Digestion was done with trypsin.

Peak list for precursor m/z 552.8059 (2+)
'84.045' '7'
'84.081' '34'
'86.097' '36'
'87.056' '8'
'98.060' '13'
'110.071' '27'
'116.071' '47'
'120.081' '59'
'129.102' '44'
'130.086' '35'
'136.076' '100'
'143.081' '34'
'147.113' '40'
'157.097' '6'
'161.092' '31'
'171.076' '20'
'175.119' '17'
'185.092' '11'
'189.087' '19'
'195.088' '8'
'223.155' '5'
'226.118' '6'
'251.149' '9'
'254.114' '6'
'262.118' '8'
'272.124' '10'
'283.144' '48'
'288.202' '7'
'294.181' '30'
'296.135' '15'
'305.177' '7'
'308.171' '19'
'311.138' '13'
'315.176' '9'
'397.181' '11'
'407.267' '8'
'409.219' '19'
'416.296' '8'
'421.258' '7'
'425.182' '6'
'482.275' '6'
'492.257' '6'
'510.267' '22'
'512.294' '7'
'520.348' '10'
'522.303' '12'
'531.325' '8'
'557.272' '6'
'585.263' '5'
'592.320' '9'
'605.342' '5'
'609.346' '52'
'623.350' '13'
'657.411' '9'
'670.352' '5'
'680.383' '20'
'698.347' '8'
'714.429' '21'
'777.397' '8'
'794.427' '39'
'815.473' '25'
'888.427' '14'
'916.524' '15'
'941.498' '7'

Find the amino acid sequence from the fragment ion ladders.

Precursor neutral mass is 1103.597 Da (m/z 552.8059, charge state 2+).

With water plus a proton (19.018) as the starting point, the y ladder from the C-terminus reads:
y1 147.113: +128.095 = K
y2 294.181: +147.068 = F
y3 407.267: +113.086 = L/I
y4 520.348: +113.081 = L/I
y5 657.411: +137.063 = H
y6 714.429: +57.018 = G
y7 815.473: +101.044 = T
y8 916.524: +101.051 = T
The gap from the last y ion to the whole peptide (MH+) is 188.08, which corresponds to a gap (could be G + M, or S + T, in either order)

b series | from N-terminus | start H+ (1.007):
b2 189.087: +188.080 = a gap (could be G + M, or S + T, in either order)
b(n) 585.263: +396.176 = an unresolved gap
b(n) 698.347: +113.084 = L/I
MH+ less water exceeds the last b ion by 388.25, corresponding to an unresolved gap

These singly charged ions give only part of the sequence: [188.080]TTGHLLFK. Leu and Ile weigh the same, so both are written L.

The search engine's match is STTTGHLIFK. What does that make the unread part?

ST accounts for the 188.080 gap (calc. 188.080).
Calculated mass 1103.598 Da; observed 1103.597 Da.

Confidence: very strong
Ion assignments: {"Imm-K-NH3": 84.081, "Imm-L/I": 86.097, "Imm-H": 110.071, "Imm-F": 120.081, "y1-H2O+": 129.102, "y1-NH3+": 130.086, "y1+": 147.113, "a2+": 161.092, "b2-H2O+": 171.076, "b2+": 189.087, "b3-H2O+": 272.124, "y2+": 294.181, "internal TGH": 296.135, "internal GHL": 308.171, "internal TTGH": 397.181, "y3+": 407.267, "internal TGHL": 409.219, "internal GHLI": 421.258, "y4+": 520.348, "a6+": 557.272, "b6+": 585.263, "y5+": 657.411, "a7+": 670.352, "b7+": 698.347, "y6+": 714.429, "y7+": 815.473, "y8+": 916.524}